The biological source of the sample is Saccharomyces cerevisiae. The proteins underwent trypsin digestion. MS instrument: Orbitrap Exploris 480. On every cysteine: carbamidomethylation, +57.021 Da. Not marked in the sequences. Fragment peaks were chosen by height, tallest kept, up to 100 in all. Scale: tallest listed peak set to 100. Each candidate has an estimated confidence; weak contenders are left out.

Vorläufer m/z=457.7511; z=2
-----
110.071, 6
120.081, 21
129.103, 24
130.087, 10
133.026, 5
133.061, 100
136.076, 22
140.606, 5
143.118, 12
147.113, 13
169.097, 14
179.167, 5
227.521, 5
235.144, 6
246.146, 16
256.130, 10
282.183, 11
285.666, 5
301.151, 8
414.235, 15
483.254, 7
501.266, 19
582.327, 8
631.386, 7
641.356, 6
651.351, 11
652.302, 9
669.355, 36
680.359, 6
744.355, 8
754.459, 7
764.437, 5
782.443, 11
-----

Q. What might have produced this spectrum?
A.
1. GKDLSPAIN [98%]

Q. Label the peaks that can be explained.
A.
133.061	y1
169.097	b2-NH3
246.146	y2
256.130	SPA internal
282.183	PAI internal
301.151	b3
414.235	b4
483.254	b5-H2O
501.266	b5
651.351	b7-H2O
669.355	b7
764.437	b8-H2O
782.443	b8

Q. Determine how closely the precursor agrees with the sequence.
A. A theoretical m/z of 457.7507 puts the error at +0.8 ppm.

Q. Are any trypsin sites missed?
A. 1 altogether: after K2.

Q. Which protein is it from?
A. Cytochrome b-c1 complex subunit 2, mitochondrial (QCR2, P07257), residues 311 to 319.